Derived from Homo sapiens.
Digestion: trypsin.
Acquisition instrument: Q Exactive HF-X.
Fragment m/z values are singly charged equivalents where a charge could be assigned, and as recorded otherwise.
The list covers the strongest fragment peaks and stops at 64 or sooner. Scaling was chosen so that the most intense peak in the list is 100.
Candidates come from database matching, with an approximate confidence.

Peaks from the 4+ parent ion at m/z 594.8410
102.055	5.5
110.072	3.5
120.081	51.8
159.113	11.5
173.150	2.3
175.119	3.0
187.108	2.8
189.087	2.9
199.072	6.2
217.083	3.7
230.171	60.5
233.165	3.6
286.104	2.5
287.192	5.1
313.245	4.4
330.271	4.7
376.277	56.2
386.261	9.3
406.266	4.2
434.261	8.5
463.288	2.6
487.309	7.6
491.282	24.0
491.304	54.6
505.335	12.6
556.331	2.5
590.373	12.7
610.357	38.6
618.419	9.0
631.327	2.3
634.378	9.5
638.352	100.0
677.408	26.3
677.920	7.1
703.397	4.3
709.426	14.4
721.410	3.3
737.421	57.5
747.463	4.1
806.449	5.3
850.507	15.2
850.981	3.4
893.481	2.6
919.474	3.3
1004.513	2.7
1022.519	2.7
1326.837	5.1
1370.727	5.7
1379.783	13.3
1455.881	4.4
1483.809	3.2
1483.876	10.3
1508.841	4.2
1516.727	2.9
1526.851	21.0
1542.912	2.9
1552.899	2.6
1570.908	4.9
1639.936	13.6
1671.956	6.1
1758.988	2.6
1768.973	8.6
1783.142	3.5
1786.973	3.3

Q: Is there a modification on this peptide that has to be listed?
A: Yes, a TMT 6/10/11-plex tag on the N-terminus, a TMT 6/10/11-plex tag on K8 and a TMT 6/10/11-plex tag on K15.

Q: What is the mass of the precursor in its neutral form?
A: Mass (neutral) 2375.335 Da, computed as (m/z − 1.00728) × 4.

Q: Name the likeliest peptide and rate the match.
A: [TMT6plex]-GFGFVLFK[TMT6plex]ESESVDK[TMT6plex]
ID confidence: firm

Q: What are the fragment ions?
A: b4 (638.352), whole tag (230.171), b5 (737.421), y1 (376.277), y2 (491.304), Imm-F (120.081), a4 (610.357), y4 (677.408), b3 (491.282), y9 (1526.851), b6 (850.507), a5 (709.426), y10 (1639.936), y8 (1379.783), y3 (590.373), FK[TMT6plex] internal (505.335), SV-CO internal (159.113), b9 (1483.876), FK[TMT6plex]E internal (634.378), LFK[TMT6plex] internal (618.419), b12-H2O (1768.973), b2 (434.261), K[TMT6plex]E internal (487.309), b8 2+ (677.920), ES-H2O internal (199.072), Imm-E (102.055), y5 (806.449), b1 (287.192), b10 (1570.908), a9 (1455.881), y9-H2O (1508.841), a2 (406.266), LFK[TMT6plex]E internal (747.463), ES internal (217.083), FK[TMT6plex]ES internal (721.410), b12 (1786.973), ES-CO internal (189.087), a10 (1542.912), SV internal (187.108), y7 (1022.519), y7-H2O (1004.513), a3 (463.288), b10-H2O (1552.899), a12 (1758.988), y6 (893.481)